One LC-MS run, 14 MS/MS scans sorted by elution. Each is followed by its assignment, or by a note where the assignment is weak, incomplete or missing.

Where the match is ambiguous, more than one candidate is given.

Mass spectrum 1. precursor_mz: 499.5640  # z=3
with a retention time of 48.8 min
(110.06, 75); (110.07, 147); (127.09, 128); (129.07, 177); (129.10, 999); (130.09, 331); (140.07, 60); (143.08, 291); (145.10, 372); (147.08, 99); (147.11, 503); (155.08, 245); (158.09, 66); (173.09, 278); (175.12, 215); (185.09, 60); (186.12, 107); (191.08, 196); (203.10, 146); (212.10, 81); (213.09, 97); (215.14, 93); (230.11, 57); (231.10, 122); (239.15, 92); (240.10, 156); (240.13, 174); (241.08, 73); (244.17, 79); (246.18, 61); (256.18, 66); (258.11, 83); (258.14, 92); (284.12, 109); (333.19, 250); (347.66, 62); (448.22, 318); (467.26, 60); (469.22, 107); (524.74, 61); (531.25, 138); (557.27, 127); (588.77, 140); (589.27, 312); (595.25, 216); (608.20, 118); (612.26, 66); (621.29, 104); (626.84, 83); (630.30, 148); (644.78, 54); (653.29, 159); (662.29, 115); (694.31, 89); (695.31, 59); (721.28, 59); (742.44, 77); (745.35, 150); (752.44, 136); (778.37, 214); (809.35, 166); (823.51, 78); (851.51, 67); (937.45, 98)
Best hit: ATEQEKDVM(ox)DSAR with an M+1 precursor
Match probability: 99%
Other contenders: none found
Molecular formula: C58H98N18O26S | Explained intensity: 38% | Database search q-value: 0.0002 | Organism: Mus musculus
Interpreted peaks: a2 = 145.10, b2-H2O = 155.08, y1-NH3 = 158.09, b2 = 173.09, y1 = 175.12, b3-H2O = 284.12, y3 = 333.19, y6²⁺ = 347.66, y4 = 448.22, y8²⁺ = 469.22, b9²⁺ = 524.74, y5-CH4SO = 531.25, y10-H2O²⁺ = 588.77, y10-NH3²⁺ = 589.27, y5 = 595.25, y11-H2O²⁺ = 653.29, y11²⁺ = 662.29, y6 = 694.31, y7-CH4SO = 745.35, y7 = 809.35, y8 = 937.45

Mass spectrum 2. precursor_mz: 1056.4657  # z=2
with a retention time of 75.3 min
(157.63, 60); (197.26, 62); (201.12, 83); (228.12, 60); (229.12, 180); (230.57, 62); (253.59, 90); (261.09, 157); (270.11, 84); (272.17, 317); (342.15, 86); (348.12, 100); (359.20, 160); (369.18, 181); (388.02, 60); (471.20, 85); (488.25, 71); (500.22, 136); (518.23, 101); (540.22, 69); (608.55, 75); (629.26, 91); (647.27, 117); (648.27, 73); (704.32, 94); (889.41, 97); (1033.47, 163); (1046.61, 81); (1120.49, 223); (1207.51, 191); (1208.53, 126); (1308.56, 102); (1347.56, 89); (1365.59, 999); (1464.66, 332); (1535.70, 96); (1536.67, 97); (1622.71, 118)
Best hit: EVMESAVGTSSGSGQSEESPR with an M+1 precursor
Match probability: 99%
Other contenders: none found
Molecular formula: C82H135N25O38S | Explained intensity: 74% | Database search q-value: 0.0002 | Organism: Mus musculus
Interpreted peaks: a2 = 201.12, b2 = 229.12, ME internal = 261.09, y2 = 272.17, b3-H2O = 342.15, MES internal = 348.12, y3 = 359.20, b4-H2O = 471.20, y4 = 488.25, b6-H2O = 629.26, b6 = 647.27, y6 = 704.32, y8 = 889.41, y10 = 1033.47, y11 = 1120.49, y12 = 1207.51, y13 = 1308.56, y14-H2O = 1347.56, y14 = 1365.59, y15 = 1464.66, y16 = 1535.70, y17 = 1622.71

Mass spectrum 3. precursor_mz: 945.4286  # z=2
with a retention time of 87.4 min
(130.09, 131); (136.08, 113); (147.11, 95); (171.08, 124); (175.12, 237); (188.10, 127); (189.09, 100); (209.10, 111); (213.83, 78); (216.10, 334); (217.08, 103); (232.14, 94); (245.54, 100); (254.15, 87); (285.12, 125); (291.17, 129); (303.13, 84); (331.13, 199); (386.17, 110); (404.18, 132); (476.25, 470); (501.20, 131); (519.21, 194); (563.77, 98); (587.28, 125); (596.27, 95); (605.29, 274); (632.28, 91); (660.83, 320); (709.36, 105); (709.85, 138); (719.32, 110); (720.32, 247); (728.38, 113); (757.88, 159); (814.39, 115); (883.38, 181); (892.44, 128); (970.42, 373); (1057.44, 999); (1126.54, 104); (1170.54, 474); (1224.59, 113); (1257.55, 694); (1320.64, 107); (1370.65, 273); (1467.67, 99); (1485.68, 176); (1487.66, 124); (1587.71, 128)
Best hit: STNTDLSLSSYDEGQGSK with an M+1 precursor
Match probability: 99%
Other contenders: none found
Molecular formula: C76H121N21O35 | Explained intensity: 74% | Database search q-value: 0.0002 | Organism: Mus musculus
Interpreted peaks: y1-NH3 = 130.09, imm(Y) = 136.08, y1 = 147.11, b2-H2O = 171.08, TN-CO internal = 188.10, b2 = 189.09, TN internal = 216.10, TD internal = 217.08, b3-H2O = 285.12, y3 = 291.17, b3 = 303.13, NTD internal = 331.13, b4-H2O = 386.17, b4 = 404.18, y5 = 476.25, b5-H2O = 501.20, b5 = 519.21, y6-H2O = 587.28, y6 = 605.29, b6 = 632.28, b7 = 719.32, y7 = 720.32, b8-H2O = 814.39, y8 = 883.38, y9 = 970.42, y10 = 1057.44, y11 = 1170.54, y12 = 1257.55, y13 = 1370.65, y14-H2O = 1467.67, y14 = 1485.68

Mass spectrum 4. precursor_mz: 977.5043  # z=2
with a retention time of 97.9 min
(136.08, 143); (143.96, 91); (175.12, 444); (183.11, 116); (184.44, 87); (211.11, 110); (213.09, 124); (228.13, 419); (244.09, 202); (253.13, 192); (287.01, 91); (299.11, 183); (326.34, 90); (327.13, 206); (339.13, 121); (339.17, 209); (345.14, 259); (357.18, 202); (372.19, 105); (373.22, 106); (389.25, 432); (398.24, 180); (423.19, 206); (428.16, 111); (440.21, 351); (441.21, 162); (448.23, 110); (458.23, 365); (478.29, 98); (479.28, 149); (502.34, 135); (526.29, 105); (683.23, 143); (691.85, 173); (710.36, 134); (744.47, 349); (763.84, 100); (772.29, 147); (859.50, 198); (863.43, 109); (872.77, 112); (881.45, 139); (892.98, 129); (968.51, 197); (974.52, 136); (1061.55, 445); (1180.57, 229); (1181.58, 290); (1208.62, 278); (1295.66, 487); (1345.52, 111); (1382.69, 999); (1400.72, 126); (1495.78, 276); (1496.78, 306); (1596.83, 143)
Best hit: LNETLSSFSDDNKITIR with an M+1 precursor
Match probability: 99%
Other contenders: none found
Molecular formula: C83H137N23O31 | Explained intensity: 62% | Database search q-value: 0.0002 | Organism: Mus musculus
Interpreted peaks: y1 = 175.12, b2-NH3 = 211.11, b2 = 228.13, NE internal = 244.09, NET-H2O internal = 327.13, b3-H2O = 339.17, NET internal = 345.14, b3 = 357.18, y3 = 389.25, b4-H2O = 440.21, b4 = 458.23, y4 = 502.34, y12²⁺ = 691.85, y6 = 744.47, y7 = 859.50, y15²⁺ = 863.43, y8 = 974.52, y9 = 1061.55, y10 = 1208.62, y11 = 1295.66, y12 = 1382.69, y13 = 1495.78, y13 iso1 = 1496.78, y14 = 1596.83

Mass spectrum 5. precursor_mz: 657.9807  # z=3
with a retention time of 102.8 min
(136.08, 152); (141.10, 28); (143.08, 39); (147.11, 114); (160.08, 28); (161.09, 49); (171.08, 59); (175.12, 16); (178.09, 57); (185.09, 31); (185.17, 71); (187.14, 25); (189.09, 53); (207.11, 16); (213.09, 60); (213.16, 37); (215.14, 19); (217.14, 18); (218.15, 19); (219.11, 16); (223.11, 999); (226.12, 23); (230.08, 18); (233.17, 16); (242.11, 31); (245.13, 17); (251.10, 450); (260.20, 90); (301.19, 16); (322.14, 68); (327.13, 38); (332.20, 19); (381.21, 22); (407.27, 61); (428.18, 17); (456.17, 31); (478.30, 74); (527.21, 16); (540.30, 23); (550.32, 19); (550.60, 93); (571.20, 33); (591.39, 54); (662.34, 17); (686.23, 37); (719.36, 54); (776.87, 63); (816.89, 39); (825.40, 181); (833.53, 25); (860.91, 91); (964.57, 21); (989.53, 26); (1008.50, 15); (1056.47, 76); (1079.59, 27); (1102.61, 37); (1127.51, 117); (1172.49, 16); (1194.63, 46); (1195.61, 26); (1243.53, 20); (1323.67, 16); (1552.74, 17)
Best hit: SYAPDNEDDMNKLAFLK with an M+1 precursor
Match probability: 99%
Other contenders: none found
Molecular formula: C86H131N21O30S | Explained intensity: 75% | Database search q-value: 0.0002 | Organism: Mus musculus
Interpreted peaks: imm(Y) = 136.08, y1 = 147.11, PD-CO internal = 185.09, PD internal = 213.09, AF internal = 219.11, a2 = 223.11, DN internal = 230.08, b2 = 251.10, y2 = 260.20, b3 = 322.14, PDN internal = 327.13, LAF internal = 332.20, y3 = 407.27, PDNE internal = 456.17, y4 = 478.30, y9²⁺ = 540.30, y14³⁺ = 550.60, PDNED internal = 571.20, y5 = 591.39, y11²⁺ = 662.34, PDNEDD internal = 686.23, y12²⁺ = 719.36, y13²⁺ = 776.87, y14-NH3²⁺ = 816.89, y14²⁺ = 825.40, y7 = 833.53, y15²⁺ = 860.91, y8 = 964.57, y9 = 1079.59, y10 = 1194.63, y11 = 1323.67, y13 = 1552.74

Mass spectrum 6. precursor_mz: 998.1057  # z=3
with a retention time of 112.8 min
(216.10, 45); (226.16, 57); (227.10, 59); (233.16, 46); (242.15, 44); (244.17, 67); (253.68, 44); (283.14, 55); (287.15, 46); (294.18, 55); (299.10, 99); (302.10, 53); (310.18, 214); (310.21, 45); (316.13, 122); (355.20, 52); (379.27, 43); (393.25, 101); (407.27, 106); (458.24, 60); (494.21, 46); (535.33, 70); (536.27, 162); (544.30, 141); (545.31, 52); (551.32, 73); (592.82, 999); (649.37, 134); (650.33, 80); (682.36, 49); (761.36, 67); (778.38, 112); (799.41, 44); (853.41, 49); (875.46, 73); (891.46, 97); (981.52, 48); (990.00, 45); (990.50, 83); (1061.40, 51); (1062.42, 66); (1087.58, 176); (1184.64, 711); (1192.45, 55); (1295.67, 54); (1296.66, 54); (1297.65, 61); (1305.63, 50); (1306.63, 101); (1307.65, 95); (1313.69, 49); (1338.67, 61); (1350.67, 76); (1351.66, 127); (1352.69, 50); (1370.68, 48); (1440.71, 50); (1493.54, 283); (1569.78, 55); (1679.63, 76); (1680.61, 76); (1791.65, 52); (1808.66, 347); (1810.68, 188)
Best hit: KPEDW(diox)DEEMDGEWEPPVIQNPEYK
Match probability: 80%
Other contenders: none found
Interpreted peaks: b2 = 226.16, b4-NH3²⁺ = 227.10, IQ internal = 242.15, PPV internal = 294.18, DGE internal = 302.10, y2 = 310.18, EW internal = 316.13, b3 = 355.20, PPVI internal = 407.27, PPVIQ internal = 535.33, y4 = 536.27, y9²⁺ = 544.30, y10²⁺ = 592.82, PPVIQN internal = 649.37, y5 = 650.33, y6-NH3 = 761.36, y6 = 778.38, y7 = 891.46, b8 = 1061.40, y9 = 1087.58, y10 = 1184.64, b9 = 1192.45, y11-H2O = 1295.67, y11-NH3 = 1296.66, y11 = 1313.69, b12 = 1493.54, b13 = 1679.63, b14-NH3 = 1791.65, b14 = 1808.66

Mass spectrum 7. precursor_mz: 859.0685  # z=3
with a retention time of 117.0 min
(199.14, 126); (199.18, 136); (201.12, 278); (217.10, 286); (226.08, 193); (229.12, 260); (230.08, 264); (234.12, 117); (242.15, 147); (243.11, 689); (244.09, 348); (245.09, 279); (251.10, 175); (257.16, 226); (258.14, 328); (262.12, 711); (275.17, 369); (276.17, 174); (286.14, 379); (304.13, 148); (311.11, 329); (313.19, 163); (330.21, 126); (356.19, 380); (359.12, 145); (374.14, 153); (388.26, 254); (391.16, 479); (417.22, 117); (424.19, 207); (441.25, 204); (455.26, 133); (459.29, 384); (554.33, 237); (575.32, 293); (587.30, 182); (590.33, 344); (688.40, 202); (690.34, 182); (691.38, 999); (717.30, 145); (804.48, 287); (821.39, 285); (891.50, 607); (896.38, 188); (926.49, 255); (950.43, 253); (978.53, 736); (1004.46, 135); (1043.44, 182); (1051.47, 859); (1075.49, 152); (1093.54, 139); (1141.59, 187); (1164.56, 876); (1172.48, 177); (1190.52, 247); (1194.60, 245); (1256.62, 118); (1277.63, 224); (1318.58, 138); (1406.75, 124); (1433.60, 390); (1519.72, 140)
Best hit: FNEFSLHEADQDYSSITMAIQK with an M+1 precursor
Match probability: 99%
Other contenders: none found
Molecular formula: C113H168N28O39S | Explained intensity: 52% | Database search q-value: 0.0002 | Organism: Mus musculus
Interpreted peaks: SL internal = 201.12, NE-H2O internal = 226.08, a2 = 234.12, IQ internal = 242.15, NE internal = 244.09, b2-NH3 = 245.09, YS internal = 251.10, y2-H2O = 257.16, y2-NH3 = 258.14, b2 = 262.12, y2 = 275.17, TMA internal = 304.13, AIQ internal = 313.19, DQD internal = 359.12, b3-NH3 = 374.14, y3 = 388.26, b3 = 391.16, ITMA internal = 417.22, y4 = 459.29, y5 = 590.33, y6 = 691.38, b12²⁺ = 717.30, y7 = 804.48, y8 = 891.50, y9 = 978.53, b8 = 1004.46, b9 = 1075.49, y10 = 1141.59, b10 = 1190.52, y11 = 1256.62, b11 = 1318.58, b12 = 1433.60

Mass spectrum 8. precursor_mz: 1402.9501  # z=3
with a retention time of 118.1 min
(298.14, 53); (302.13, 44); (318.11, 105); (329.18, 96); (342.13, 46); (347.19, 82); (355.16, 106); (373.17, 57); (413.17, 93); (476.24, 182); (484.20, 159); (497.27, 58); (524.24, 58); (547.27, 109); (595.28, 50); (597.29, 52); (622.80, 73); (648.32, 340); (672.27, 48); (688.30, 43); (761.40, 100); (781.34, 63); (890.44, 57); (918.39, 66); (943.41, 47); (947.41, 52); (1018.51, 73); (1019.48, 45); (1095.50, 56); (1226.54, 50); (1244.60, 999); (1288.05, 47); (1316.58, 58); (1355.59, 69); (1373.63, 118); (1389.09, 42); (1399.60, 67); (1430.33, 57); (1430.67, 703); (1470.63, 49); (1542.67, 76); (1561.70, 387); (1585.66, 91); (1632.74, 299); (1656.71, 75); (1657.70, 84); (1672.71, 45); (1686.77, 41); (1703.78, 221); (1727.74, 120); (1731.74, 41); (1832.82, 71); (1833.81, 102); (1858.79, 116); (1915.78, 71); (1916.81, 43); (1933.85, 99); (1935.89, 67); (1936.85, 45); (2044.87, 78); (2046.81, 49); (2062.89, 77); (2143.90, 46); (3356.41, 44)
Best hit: GEPEPEAAKGEMETEAAMGEVETEAAMGEPEQEITAEEAK with an M+1 precursor
Match probability: 99%
Other contenders: none found
Molecular formula: C172H273N43O73S3 | Explained intensity: 85% | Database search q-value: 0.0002 | Organism: Mus musculus
Interpreted peaks: PEA internal = 298.14, TEA internal = 302.13, GEM internal = 318.11, y3-H2O = 329.18, y3 = 347.19, PEQ internal = 355.16, TEAA internal = 373.17, b4 = 413.17, y4 = 476.24, EPEQ internal = 484.20, PEAAK internal = 497.27, PEPEA internal = 524.24, y5 = 547.27, PEPEAA internal = 595.28, PEQEI internal = 597.29, y11²⁺ = 622.80, y6 = 648.32, y7 = 761.40, b8 = 781.34, y8 = 890.44, y9 = 1018.51, b11 = 1095.50, b12 = 1226.54, y11 = 1244.60, b13 = 1355.59, y12 = 1373.63, y13 = 1430.67, y14 = 1561.70, b15 = 1585.66, y15 = 1632.74, b16 = 1656.71, b16 iso1 = 1657.70, y16-NH3 = 1686.77, y16 = 1703.78, b17 = 1727.74, y17 = 1832.82, y17 iso1 = 1833.81, b18 = 1858.79, b19 = 1915.78, y18-NH3 = 1916.81, y18 = 1933.85, b20 = 2044.87, y19 = 2062.89, b21 = 2143.90

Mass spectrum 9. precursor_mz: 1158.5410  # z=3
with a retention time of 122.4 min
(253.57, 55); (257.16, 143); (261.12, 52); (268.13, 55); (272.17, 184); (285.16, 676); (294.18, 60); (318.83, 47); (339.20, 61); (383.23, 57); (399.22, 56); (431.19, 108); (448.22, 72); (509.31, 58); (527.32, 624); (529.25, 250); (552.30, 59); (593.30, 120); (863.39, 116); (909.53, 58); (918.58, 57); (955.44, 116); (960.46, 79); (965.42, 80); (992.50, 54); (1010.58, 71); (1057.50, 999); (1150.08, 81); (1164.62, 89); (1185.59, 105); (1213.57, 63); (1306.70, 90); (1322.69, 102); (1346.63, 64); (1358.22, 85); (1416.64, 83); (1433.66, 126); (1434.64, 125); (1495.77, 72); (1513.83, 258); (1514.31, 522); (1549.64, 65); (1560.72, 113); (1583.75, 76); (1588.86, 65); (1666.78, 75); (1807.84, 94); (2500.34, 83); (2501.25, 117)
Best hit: KVSGPDSSLDSSWSPTYSVMFGVPPGPTNEMSK with an M+2 precursor
Match probability: 60%
Other contenders: none found
Interpreted peaks: VPP internal = 294.18, y10²⁺ = 529.25, y8 = 863.39, y9 = 960.46, y10 = 1057.50, y12 = 1213.57, b13 = 1346.63, b14-NH3 = 1416.64, b14 = 1433.66

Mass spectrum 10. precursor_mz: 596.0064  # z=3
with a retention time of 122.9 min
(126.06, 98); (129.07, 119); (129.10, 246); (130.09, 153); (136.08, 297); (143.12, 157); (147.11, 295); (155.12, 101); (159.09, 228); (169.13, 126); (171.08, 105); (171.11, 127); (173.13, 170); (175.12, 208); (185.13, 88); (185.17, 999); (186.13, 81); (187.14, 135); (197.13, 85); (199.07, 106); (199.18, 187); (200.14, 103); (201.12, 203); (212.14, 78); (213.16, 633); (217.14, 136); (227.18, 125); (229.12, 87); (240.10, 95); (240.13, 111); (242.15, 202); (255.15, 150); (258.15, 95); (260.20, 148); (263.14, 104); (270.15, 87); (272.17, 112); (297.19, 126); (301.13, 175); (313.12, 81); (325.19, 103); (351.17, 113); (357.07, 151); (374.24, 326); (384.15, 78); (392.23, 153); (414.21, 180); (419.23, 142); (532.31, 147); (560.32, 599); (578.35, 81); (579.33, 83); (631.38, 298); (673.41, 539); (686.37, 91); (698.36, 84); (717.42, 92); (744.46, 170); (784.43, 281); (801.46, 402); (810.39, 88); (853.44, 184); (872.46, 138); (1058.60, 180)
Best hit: VLLGSEQGSLQLWNIK with an M+1 precursor
Match probability: 98%
Other contenders: none found
Molecular formula: C81H133N21O24 | Explained intensity: 57% | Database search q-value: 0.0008 | Organism: Mus musculus
Interpreted peaks: y1-H2O = 129.10, y1-NH3 = 130.09, LG-CO internal = 143.12, y1 = 147.11, imm(W) = 159.09, LG internal = 171.11, SL-CO internal = 173.13, a2 = 185.17, LL-CO internal = 199.18, SL internal = 201.12, b2 = 213.16, LL internal = 227.18, LGS-H2O internal = 240.13, LQ internal = 242.15, LGS internal = 258.15, y2 = 260.20, WN internal = 301.13, y3 = 374.24, LWN internal = 414.21, y4 = 560.32, y5 = 673.41, y6 = 801.46, b9-H2O = 853.44, y9 = 1058.60

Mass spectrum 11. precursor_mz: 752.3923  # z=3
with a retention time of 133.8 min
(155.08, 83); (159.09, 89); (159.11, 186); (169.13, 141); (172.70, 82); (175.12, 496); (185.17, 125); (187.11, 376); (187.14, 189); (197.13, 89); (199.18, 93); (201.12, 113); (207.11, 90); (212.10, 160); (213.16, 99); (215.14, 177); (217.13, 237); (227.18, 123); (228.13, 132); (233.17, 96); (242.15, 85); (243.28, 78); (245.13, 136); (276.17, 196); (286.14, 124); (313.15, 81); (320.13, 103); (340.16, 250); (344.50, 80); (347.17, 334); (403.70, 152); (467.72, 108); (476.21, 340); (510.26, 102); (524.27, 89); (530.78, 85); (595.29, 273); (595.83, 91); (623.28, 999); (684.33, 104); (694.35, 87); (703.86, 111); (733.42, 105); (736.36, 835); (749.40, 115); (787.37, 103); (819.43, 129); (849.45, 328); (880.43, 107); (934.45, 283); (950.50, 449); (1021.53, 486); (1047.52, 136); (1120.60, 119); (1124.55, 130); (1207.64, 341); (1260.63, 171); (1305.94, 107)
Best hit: FKGFDPNQISVATLLFEGDR with an M+1 precursor
Match probability: 99%
Other contenders: none found
Molecular formula: C103H156N26O31 | Explained intensity: 71% | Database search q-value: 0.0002 | Organism: Mus musculus
Interpreted peaks: SV-CO internal = 159.11, y1 = 175.12, SV internal = 187.11, TL-CO internal = 187.14, TL-H2O internal = 197.13, LL-CO internal = 199.18, IS internal = 201.12, PN internal = 212.10, TL internal = 215.14, LL internal = 227.18, QI internal = 242.15, b2 = 276.17, GFD internal = 320.13, PNQ internal = 340.16, y3 = 347.17, b7²⁺ = 403.70, b8²⁺ = 467.72, y4 = 476.21, b9²⁺ = 524.27, b5 = 595.29, y5 = 623.28, b13-H2O²⁺ = 694.35, y6 = 736.36, y7 = 849.45, b8 = 934.45, y8 = 950.50, y9 = 1021.53, y10 = 1120.60, y11 = 1207.64

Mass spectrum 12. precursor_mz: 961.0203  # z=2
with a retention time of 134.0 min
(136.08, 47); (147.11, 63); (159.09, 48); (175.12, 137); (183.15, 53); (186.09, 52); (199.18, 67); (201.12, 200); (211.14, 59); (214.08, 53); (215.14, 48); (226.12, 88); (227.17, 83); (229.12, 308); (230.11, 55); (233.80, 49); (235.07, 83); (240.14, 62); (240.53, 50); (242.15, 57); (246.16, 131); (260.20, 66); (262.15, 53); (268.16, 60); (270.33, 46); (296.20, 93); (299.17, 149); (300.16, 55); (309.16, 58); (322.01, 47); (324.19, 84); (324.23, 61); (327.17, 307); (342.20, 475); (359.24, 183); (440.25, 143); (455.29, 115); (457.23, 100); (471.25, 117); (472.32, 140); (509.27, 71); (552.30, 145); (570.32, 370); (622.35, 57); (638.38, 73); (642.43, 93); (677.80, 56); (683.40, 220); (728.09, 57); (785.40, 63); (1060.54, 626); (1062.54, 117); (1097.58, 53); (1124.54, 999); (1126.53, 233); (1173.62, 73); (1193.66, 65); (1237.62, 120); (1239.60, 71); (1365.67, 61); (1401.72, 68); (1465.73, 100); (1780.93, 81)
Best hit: EVILDLIPYENIM(ox)VSR with an M+1 precursor
Match probability: 99%
Other contenders: none found
Molecular formula: C86H142N20O27S | Explained intensity: 54% | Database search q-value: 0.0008 | Organism: Mus musculus
Interpreted peaks: imm(Y) = 136.08, y1 = 175.12, IP-CO internal = 183.15, IL-CO internal = 199.18, a2 = 201.12, IP internal = 211.14, IL internal = 227.17, b2 = 229.12, y2 = 262.15, b3-H2O = 324.19, LIP internal = 324.23, b3 = 342.20, b4 = 455.29, b5-H2O = 552.30, b5 = 570.32, b6 = 683.40, y9-CH4SO = 1060.54, y9 = 1124.54, y10 = 1237.62, y12 = 1465.73

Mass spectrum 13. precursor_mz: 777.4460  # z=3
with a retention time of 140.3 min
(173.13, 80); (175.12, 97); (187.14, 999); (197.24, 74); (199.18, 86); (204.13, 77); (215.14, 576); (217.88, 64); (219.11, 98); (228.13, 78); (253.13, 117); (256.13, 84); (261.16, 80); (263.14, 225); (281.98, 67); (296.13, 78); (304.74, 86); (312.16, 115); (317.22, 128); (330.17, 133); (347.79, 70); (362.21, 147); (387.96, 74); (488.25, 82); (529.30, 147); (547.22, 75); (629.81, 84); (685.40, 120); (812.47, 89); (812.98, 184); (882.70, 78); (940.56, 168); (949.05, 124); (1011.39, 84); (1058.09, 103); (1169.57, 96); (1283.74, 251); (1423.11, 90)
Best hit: TLFASSVLNLTELAALRPDLGK with an M+1 precursor
Match probability: 90%
Other contenders: none found
Molecular formula: C105H177N27O32 | Explained intensity: 62% | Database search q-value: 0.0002 | Organism: Mus musculus
Interpreted peaks: a2 = 187.14, y2 = 204.13, b2 = 215.14, FA internal = 219.11, LN internal = 228.13, LF internal = 261.16, y3 = 317.22, b3 = 362.21, y5 = 529.30, y6 = 685.40, y15²⁺ = 812.47, y15²⁺ iso1 = 812.98, y9 = 940.56, y18²⁺ = 949.05, y20²⁺ = 1058.09, y12 = 1283.74

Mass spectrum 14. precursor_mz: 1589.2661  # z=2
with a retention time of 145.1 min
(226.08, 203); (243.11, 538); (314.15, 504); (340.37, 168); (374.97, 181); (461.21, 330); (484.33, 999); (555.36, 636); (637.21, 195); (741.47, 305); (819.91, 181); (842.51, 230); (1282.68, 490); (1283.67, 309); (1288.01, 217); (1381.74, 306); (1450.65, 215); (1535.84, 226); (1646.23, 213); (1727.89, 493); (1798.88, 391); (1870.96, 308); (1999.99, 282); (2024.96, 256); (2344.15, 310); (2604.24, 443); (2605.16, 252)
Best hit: NQAFIEMNTEEAANTMVNYYTSVAPVLR with an M+1 precursor
Match probability: 75%
Other contenders: NQAFIEMNTEEAAN(deam)TMVNYYTSVAPVLR, 10%
Organism: Mus musculus
Interpreted peaks for the leading candidate: b2-NH3 = 226.08, b2 = 243.11, b3 = 314.15, b4 = 461.21, y4 = 484.33, y5 = 555.36, y7 = 741.47, y8 = 842.51, y11 = 1282.68, y12 = 1381.74, y15 = 1727.89

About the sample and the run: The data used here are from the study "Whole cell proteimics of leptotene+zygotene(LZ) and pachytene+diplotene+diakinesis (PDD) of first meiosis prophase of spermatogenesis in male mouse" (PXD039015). organism=Mus musculus. FACS-sorted germ cells lysed in 5% SDS, reduced, alkylated, trypsin digested on S-Trap, StageTip desalted; nanoLC C18 120-min gradient, Q Exactive Plus data-dependent HCD top15, label-free quantification. Digestion was done with trypsin. Fragmentation was carried out by HCD, with Q Exactive Plus as the instrument.